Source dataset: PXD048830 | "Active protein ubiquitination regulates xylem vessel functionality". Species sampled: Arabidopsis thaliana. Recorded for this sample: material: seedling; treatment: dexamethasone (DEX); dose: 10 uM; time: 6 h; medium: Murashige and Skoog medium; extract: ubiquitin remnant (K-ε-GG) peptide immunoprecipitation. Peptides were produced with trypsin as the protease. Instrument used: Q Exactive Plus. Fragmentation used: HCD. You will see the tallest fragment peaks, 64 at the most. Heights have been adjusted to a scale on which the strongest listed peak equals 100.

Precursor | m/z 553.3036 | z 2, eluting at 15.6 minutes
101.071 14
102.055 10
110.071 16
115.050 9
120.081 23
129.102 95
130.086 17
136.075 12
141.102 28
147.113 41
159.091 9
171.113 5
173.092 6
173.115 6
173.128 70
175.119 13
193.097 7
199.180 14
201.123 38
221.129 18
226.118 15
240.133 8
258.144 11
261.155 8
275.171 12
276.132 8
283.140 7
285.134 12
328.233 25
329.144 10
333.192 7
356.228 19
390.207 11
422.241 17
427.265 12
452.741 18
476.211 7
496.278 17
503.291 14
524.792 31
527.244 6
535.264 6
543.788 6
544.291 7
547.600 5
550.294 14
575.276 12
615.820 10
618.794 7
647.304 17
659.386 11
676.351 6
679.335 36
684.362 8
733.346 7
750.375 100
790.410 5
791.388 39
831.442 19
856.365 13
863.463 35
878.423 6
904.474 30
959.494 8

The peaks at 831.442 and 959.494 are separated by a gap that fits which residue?
The peaks are 128.052 apart, matching glutamine (Q) with residue mass 128.059.

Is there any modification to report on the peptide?
Yes. To report: a diglycine remnant of ubiquitin on K1.

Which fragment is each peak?
147.113 [y1] | 275.171 [y2] | 422.241 [y3] | 550.294 [y4] | 679.335 [y5] | 750.375 [y6] | 863.463 [y7] | 356.228 [b2] | 427.265 [b3] | 684.362 [b5] | 831.442 [b6] | 959.494 [b7] | 129.102 [y1-H2O] | 130.086 [y1-NH3] | 258.144 [y2-NH3] | 733.346 [y6-NH3] | 328.233 [a2] | 544.291 [precursor-H2O^2+] | 329.144 [internal-AEQ] | 476.211 [internal-AEQF] | 101.071 [Imm-Q] | 102.055 [Imm-E] | 120.081 [Imm-F]

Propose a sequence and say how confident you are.
1. K[GG]LAEQFQK [99%]